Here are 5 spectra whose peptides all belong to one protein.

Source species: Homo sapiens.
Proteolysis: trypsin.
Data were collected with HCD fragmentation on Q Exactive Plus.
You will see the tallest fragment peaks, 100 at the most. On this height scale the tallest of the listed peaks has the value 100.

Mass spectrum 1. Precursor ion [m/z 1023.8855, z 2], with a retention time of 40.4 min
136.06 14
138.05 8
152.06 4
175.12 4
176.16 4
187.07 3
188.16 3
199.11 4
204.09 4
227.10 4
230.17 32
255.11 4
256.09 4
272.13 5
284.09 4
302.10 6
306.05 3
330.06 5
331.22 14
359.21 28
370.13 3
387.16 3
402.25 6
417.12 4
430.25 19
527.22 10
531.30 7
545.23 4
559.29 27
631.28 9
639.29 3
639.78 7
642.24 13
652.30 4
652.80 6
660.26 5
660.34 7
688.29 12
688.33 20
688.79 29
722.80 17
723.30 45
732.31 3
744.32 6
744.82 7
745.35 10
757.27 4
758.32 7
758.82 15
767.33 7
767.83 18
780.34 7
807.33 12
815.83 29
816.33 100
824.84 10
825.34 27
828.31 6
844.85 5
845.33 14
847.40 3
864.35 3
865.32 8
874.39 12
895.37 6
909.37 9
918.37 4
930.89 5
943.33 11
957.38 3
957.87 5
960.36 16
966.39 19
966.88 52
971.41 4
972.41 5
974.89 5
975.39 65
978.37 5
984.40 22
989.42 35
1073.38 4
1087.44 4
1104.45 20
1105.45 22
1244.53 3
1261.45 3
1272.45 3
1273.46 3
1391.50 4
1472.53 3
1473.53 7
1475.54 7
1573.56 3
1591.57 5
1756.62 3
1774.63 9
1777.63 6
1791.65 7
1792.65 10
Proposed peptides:
#1 [+229.1629]-EAEEGEDDRDS[+79.9663]ANGED, 0.99
Fragment ions: 989.42 b7+, 230.17 whole tag, 359.21 b1+, 559.29 b3+, 1105.45 b8+ iso1, 1104.45 b8+, 688.33 b4+, 430.25 b2+, 722.80 b11-H3PO4++, 960.36 y9-H3PO4+, 331.22 a1+, 845.33 y8-H3PO4+, 688.29 b10++, 874.39 b6+, 745.35 b5+, 758.32 b12-H3PO4++, 660.34 a4+, 531.30 a3+, 302.10 y3-H2O+, 402.25 a2+, 972.41 b7-H2O+ iso1, 974.89 parent-H3PO4++, 971.41 b7-H2O+, 417.12 y4-NH3+, 387.16 int. DDR, 1261.45 y12-H3PO4+

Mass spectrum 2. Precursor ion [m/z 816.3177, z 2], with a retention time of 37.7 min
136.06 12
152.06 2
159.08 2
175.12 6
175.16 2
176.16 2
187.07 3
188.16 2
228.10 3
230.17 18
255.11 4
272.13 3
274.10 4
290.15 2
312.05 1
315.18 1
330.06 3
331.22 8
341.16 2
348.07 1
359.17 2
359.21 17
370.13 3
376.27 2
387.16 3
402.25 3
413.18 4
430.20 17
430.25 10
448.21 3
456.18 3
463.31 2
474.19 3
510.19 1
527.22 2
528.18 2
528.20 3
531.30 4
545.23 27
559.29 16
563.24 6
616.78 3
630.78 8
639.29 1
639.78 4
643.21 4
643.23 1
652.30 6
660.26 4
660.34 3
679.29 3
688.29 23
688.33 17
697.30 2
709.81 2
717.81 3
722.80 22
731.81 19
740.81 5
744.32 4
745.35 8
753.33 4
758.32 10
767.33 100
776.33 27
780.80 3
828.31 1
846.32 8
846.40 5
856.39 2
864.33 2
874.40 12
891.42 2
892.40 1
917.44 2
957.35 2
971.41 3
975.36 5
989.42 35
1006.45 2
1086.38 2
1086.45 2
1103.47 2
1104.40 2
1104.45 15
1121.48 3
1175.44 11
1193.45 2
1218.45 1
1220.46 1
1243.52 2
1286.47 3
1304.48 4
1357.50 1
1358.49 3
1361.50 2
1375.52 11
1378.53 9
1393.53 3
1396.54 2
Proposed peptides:
#1 [+229.1629]-EAEEGEDDRDS[+79.9663]A, 0.99
Fragment ions: 767.33 parent-H3PO4++, 989.42 b7+, 545.23 y5-H3PO4+, 688.29 b10++, 722.80 b11-H3PO4++, 230.17 whole tag, 688.33 b4+, 359.21 b1+, 430.20 y4-H3PO4+, 559.29 b3+, 1104.45 b8+, 874.40 b6+, 1175.44 y11-H3PO4+, 430.25 b2+, 630.78 b9++, 745.35 b5+, 846.32 y8-H3PO4+, 331.22 a1+, 846.40 a6+, 975.36 y9-H3PO4+, 274.10 y3-H3PO4+, 531.30 a3+, 643.21 y5+, 660.26 y6-H3PO4+, 387.16 int. DDR, 971.41 b7-H2O+, 660.34 a4+, 402.25 a2+, 187.07 int. EG, 272.13 int. DR, 679.29 b10-H2O++, 1104.40 y10-H3PO4+, 528.18 y4+, 1086.45 b8-H2O+, 159.08 y2-H3PO4+, 856.39 b6-H2O+, 1243.52 b9-NH3+

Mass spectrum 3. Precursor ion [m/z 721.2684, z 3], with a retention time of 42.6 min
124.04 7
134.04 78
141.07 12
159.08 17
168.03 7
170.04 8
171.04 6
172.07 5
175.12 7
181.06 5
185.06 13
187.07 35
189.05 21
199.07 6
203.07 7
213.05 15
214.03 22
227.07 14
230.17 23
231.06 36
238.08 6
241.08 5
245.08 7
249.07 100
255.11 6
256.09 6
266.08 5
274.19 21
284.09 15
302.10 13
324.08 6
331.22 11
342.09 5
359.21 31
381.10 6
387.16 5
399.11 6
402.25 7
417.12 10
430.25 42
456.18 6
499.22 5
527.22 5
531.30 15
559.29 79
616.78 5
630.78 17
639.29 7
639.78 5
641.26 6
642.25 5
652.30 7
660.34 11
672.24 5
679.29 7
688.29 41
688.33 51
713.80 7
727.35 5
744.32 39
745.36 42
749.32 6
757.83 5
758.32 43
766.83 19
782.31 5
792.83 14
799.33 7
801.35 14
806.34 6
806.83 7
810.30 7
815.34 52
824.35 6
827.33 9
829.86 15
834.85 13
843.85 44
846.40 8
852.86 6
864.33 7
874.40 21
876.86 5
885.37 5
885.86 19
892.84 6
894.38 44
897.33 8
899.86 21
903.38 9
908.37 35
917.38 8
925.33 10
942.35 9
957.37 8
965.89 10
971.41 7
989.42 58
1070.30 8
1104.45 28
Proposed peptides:
#1 [+229.1629]-EAEEGEDDRDS[+79.9663]ANGEDD, 0.99
Fragment ions: 249.07 y2+, 559.29 b3+, 134.04 y1+, 989.42 b7+, 815.34 b13-H3PO4++, 688.33 b4+, 843.85 b14-H3PO4++, 758.32 b12-H3PO4++, 745.36 b5+, 430.25 b2+, 688.29 b10++, 231.06 y2-H2O+, 187.07 int. EG, 908.37 b15-H3PO4++, 359.21 b1+, 1104.45 b8+, 230.17 whole tag, 874.40 b6+, 630.78 b9++, 159.08 int. EG-CO, 284.09 int. GED-H2O, 531.30 a3+, 227.07 int. ED-H2O, 302.10 int. GED, 660.34 a4+, 331.22 a1+, 965.89 b16-H3PO4++, 417.12 y4-H2O+, 846.40 a6+, 679.29 b10-H2O++, 864.33 b13++, 245.08 int. ED, 402.25 a2+, 971.41 b7-H2O+, 892.84 b14++, 727.35 b5-H2O+, 387.16 int. DDR, 172.07 int. NG

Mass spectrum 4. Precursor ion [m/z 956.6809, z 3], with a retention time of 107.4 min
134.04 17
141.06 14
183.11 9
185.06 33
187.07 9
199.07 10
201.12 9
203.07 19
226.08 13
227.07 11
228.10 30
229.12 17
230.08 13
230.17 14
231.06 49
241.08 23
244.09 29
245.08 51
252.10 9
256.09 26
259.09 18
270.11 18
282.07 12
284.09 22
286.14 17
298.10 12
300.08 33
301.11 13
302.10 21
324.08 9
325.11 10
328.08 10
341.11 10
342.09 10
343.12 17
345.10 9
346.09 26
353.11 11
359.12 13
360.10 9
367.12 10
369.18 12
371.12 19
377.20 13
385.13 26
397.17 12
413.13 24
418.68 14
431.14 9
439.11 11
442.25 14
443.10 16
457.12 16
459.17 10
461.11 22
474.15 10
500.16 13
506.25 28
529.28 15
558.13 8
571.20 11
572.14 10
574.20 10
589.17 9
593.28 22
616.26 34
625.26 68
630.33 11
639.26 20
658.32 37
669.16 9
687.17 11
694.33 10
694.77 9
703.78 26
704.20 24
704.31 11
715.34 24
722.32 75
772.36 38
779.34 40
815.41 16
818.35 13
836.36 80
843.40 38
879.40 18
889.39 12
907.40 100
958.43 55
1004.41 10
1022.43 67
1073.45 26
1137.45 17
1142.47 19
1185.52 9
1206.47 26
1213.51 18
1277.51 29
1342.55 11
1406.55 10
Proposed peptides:
#1 [+229.1629]-M[+15.9949]ESEGGADDS[+79.9663]AEEGDLLDDDDNED, 0.99
Fragment ions: 907.40 b7+, 836.36 b6+, 722.32 b4+, 1022.43 b8+, 958.43 b8-CH4SO+, 245.08 y2-H2O+, 779.34 b5+, 843.40 b7-CH4SO+, 772.36 b6-CH4SO+, 658.32 b4-CH4SO+, 1277.51 b11-H3PO4+, 244.09 int. EGG, 506.25 b2+, 346.09 int. DDD, 1073.45 b9-CH4SO+, 1206.47 b10-H3PO4+, 704.20 y6-H2O+, 715.34 b5-CH4SO+, 593.28 b3+, 461.11 int. DDDD, 302.10 int. ADD, 879.40 a7+, 1137.45 b9+, 286.14 int. GDL, 134.04 y1+, 529.28 b3-CH4SO+, 442.25 b2-CH4SO+, 230.17 whole tag, 377.20 b1+, 818.35 b6-H2O+, 301.11 int. GGAD, 226.08 int. EGG-H2O, 359.12 y3-H2O+, 889.39 b7-H2O+, 704.31 b4-H2O+, 474.15 y4-H2O+, 1004.41 b8-H2O+, 1406.55 b12-H3PO4+, 459.17 int. LDDD, 694.33 a4+, 360.10 y3-NH3+, 345.10 int. DDN, 589.17 y5-H2O+, 431.14 int. EEGD

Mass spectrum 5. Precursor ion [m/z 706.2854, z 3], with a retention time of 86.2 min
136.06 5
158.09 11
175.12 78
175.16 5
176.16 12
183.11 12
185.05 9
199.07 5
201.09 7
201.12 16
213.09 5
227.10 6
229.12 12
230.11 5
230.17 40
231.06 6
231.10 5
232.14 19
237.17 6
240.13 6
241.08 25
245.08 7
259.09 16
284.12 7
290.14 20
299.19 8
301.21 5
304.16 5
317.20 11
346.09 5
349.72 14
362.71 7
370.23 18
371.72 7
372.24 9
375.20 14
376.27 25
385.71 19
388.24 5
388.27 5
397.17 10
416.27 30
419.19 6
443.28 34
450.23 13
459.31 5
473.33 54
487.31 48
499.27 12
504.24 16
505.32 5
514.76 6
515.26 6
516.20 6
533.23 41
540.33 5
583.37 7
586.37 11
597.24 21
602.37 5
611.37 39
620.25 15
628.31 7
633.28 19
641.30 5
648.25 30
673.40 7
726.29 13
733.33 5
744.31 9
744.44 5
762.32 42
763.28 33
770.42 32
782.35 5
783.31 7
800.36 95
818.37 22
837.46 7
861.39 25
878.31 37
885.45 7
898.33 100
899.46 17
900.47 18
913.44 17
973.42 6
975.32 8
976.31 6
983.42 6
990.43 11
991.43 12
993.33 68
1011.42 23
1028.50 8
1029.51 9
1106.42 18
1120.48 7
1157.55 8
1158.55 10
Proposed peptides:
#1 [+229.1629]-S[+79.9663]AEEGDLLDDDDNEDR, 0.99
Fragment ions: 898.33 b6+, 800.36 b6-H3PO4+, 175.12 y1+, 993.33 y8+, 533.23 y4+, 230.17 whole tag, 878.31 y7+, 763.28 y6+, 648.25 y5+, 241.08 int. EE-H2O, 1011.42 b7+, 597.24 b3+, 290.14 y2+, 1106.42 y9+, 370.23 b2-H3PO4+, 913.44 b7-H3PO4+, 259.09 int. EE, 201.12 int. DL-CO, 726.29 b4+, 229.12 int. DL, 499.27 b3-H3PO4+, 158.09 y1-NH3+, 397.17 b1+, 975.32 y8-H2O+, 245.08 int. ED, 783.31 b5+, 201.09 int. AE, 628.31 b4-H3PO4+, 976.31 y8-NH3+, 983.42 a7+, 231.06 int. DD, 516.20 y4-NH3+, 419.19 y3+, 231.10 int. EE-CO, 346.09 int. DDD

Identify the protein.
Heterogeneous nuclear ribonucleoproteins C1/C2 (HNRNPC, P07910).

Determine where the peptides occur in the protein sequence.
MESEGGADDSAEEGDLLDDDDNED (251-274), SAEEGDLLDDDDNEDR (260-275), EAEEGEDDRDSA (289-300), EAEEGEDDRDSANGED (289-304), EAEEGEDDRDSANGEDD (289-305).

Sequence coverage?
A total of 42 of 306 residues (14%).